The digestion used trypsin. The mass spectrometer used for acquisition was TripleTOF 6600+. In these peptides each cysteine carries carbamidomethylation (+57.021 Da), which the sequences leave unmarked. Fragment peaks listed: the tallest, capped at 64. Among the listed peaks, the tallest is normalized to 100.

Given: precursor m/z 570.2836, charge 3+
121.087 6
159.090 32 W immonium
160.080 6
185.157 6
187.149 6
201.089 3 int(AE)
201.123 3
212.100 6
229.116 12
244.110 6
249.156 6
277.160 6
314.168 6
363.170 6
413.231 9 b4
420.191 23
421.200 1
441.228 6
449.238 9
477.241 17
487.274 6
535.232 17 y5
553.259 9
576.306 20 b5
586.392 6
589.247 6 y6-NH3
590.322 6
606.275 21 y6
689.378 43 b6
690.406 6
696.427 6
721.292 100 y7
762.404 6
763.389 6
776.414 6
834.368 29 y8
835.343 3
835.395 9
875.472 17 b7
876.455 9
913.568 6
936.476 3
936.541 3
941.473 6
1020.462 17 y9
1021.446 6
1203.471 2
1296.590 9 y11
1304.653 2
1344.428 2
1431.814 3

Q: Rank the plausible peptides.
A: VLAEYIWIDADGGMR
Est. probability: 99%